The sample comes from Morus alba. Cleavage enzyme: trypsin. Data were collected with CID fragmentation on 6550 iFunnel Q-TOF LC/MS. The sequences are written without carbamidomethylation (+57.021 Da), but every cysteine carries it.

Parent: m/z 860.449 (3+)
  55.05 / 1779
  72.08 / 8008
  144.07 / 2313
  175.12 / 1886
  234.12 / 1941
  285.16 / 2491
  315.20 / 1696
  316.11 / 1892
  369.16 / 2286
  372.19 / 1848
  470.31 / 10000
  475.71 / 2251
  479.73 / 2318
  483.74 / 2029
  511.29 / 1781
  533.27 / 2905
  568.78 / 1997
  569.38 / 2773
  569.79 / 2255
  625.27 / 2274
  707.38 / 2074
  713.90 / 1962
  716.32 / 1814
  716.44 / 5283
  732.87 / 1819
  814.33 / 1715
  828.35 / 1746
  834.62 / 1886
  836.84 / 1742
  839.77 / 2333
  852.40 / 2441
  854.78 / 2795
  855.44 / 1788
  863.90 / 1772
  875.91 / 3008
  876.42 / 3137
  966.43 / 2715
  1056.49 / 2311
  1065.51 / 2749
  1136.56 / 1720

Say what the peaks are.
72.08: V immonium
175.12: y1
285.16: NVA internal
470.31: y4
533.27: b9++
568.78: b10++
569.38: y5
625.27: b5
713.90: y13-NH3++
716.44: y6
732.87: b13++
852.40: b7
854.78: prec-NH3+++
875.91: b16++
966.43: b8
1065.51: b9
1136.56: b10

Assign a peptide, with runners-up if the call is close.
[Gln->pyro-Glu]-QYHNVNINVAVQTDNGLFVPVVR
Reliability: 99%

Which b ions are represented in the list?
b5, b7, b8, b9, b10, b13 and b16.

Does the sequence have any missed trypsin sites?
No.